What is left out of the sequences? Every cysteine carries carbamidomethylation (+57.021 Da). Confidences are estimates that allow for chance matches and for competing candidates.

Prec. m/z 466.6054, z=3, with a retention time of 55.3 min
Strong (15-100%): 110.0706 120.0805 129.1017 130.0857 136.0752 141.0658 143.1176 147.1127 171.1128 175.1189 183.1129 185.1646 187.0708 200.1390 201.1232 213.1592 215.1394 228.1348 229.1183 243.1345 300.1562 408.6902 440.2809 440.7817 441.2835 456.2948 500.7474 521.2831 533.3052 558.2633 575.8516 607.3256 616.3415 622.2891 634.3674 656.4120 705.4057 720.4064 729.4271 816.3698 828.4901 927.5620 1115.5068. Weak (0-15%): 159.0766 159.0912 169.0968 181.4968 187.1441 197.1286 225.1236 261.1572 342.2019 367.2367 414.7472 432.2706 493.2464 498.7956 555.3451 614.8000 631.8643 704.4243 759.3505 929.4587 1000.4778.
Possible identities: {"VELEVVLSRPEK": "very high, 99%"}
Mods: none; Chemical formula: C62H108N16O20; Precursor mass error: +1.3 ppm; Intensity explained: 26%; Bonds covered: 7 of 11; Protein match: Myosin light chain 2, putative (TGME49_297470, S8FBF7); Position in protein: 104-115; Protein's organism: Toxoplasma gondii; Observed mass: 1396.794 Da; Order taken from the database: V1-E2, S8-E11
Peak assignments: y1-H2O = 129.1017, y1-NH3 = 130.0857, y1 = 147.1127, a2 = 201.1232, b2 = 229.1183, b3 = 342.2019, y7^2 = 414.7472, internal VLSR = 456.2948, y5 = 616.3415, y6 = 729.4271, y7 = 828.4901, y8 = 927.5620

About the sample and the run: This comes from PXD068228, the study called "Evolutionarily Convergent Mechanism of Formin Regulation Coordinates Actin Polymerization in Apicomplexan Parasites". The sample is from Toxoplasma gondii ME49. Experimental condition: strain: ME49; extract: in-gel tryptic digest. Proteins were digested with trypsin. MS instrument: Orbitrap Eclipse.